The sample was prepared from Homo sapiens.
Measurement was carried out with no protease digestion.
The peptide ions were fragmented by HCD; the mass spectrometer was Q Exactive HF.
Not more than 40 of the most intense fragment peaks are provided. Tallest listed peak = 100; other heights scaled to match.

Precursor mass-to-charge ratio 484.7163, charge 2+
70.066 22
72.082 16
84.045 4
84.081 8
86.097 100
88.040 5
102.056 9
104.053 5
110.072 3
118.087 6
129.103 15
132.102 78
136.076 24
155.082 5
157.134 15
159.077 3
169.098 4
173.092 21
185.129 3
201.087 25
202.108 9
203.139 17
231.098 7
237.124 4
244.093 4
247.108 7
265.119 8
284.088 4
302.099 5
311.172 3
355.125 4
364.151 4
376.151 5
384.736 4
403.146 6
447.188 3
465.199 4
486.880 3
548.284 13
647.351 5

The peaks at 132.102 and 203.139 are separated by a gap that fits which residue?
The interval measures 71.037 and matches alanine (A), residue mass 71.037.

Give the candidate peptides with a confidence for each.
#1 AEYTEGDAL: 98%

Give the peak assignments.
132.102 = y1 +L, 203.139 = y2 +A, 201.087 = b2 +AE, 364.151 = b3 +Y, 465.199 = b4 +T, 185.129 = y2-H2O, 447.188 = b4-H2O, 173.092 = a2, 231.098 = int TE, 237.124 = int YT-CO, 244.093 = int GDA, 247.108 = int YT-H2O, 265.119 = int YT, 284.088 = int EGD-H2O, 302.099 = int EGD, 403.146 = int TEGD, 84.045 = immonium E-H2O, 86.097 = immonium L/I, 88.040 = immonium D, 102.056 = immonium E, 136.076 = immonium Y

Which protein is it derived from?
DNA-directed RNA polymerases I, II, and III subunit RPABC5 (POLR2L, P62875), residues 27 to 35.